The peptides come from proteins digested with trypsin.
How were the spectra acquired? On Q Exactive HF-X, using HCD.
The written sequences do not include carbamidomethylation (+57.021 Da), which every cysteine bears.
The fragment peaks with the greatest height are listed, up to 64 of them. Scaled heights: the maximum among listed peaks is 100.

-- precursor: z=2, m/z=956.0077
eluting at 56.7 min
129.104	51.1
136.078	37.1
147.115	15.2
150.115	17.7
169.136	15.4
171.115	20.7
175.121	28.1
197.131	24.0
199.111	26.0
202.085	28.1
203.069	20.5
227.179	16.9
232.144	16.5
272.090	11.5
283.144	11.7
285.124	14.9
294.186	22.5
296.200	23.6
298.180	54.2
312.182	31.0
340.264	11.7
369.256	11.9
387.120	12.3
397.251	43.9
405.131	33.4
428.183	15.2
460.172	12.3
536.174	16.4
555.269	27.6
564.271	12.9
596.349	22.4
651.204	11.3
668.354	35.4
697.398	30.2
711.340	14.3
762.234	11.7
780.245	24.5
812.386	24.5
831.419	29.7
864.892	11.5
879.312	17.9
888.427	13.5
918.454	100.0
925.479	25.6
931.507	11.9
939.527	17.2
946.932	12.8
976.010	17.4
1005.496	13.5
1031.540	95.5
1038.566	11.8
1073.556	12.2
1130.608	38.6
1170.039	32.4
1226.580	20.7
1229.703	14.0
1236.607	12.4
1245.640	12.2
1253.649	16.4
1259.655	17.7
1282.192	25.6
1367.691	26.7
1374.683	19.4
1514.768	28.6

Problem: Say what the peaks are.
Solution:
y1 +K	147.115
y5	564.271
y6 +F	711.340
y7 +T	812.386
y8 +L	925.479
y9 +L	1038.566
y11 +SQ	1253.649
y12 +N	1367.691
y13 +F	1514.768
b2 +TP	199.111
b3 +V	298.180
b4 +V	397.251
y1-H2O	129.104
a2	171.115
a4	369.256
int. PVV	296.200

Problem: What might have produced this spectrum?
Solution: TPVVFNSQLLTFNESSK
Probability correct: 0.99
Not ruled out: -
Likely interfering peptide: ILLVDIDAQGNATSGLGVR, 2+, precursor 956.54. Ions: y1 175.121, b2 227.179, b3 340.264, y10 931.507, y12 1130.608, y13 1245.640